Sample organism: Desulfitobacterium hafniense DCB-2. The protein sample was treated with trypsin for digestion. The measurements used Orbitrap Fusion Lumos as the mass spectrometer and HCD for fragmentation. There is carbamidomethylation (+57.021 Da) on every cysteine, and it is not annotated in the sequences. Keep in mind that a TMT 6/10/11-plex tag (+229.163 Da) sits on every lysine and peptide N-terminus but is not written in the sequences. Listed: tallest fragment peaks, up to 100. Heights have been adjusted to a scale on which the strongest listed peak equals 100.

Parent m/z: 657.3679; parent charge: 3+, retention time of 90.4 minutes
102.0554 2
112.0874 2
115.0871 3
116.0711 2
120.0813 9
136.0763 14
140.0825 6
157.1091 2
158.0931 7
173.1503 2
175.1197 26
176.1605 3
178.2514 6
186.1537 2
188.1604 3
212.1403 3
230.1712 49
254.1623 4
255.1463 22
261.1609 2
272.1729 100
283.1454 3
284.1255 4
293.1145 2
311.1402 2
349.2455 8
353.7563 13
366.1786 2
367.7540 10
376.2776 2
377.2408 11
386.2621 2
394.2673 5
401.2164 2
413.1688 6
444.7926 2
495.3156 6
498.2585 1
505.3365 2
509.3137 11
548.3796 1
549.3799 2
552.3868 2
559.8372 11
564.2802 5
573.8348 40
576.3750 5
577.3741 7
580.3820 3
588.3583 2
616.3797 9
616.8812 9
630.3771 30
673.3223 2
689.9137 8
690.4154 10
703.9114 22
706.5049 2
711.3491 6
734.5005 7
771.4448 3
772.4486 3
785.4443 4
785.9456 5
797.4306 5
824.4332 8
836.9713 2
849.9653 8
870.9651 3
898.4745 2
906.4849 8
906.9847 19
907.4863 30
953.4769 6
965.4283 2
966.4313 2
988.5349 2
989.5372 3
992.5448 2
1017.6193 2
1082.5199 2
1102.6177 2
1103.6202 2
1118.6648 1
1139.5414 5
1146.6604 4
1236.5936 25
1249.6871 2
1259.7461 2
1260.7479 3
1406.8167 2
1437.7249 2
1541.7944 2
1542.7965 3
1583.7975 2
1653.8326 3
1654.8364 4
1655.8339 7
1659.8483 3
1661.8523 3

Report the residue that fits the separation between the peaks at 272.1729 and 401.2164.
They sit 129.0435 apart, and that matches glutamate (E) (residue mass 129.0426).

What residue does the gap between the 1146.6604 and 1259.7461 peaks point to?
Here the gap is 113.0857, a match for leucine or isoleucine (L/I) with its residue mass of 113.0841.

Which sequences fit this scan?
FKPGEELFYEPR 0.99

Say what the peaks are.
ion	m/z
y2	272.1729
tag ion	230.1712
b6^2	573.8348
b7^2	630.3771
y1	175.1197
y10	1236.5936
b8^2	703.9114
y2-17	255.1463
imm. Y	136.0763
b1	377.2408
b5^2	509.3137
b2^2	367.7540
imm. F	120.0813
b10^2	849.9653
a1	349.2455
y6	824.4332
y1-17	158.0931
b2	734.5005
y5	711.3491
internal PGEE	413.1688
y7	953.4769
y11^2	797.4306
y4	564.2802
b9^2+i	785.9456
y9	1139.5414
y2-18	254.1623
b6	1146.6604
b9^2	785.4443
internal PGE	284.1255
internal FY-28	283.1454
b7+i	1260.7479
a2	706.5049
b7	1259.7461
imm. R-17	112.0874
b4^2	444.7926
internal YE	293.1145
imm. E	102.0554
y3	401.2164
y1-18	157.1091
b8	1406.8167
internal LF	261.1609
b5	1017.6193
internal PGEELF	673.3223
internal FY	311.1402
y8	1082.5199
a6	1118.6648

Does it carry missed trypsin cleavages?
No missed cleavages.

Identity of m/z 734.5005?
m/z 734.5005 = b2; the first 2 residues (FK), charge 1+.

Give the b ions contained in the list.
b1, b2, b4, b5, b6, b7, b8, b9 and b10.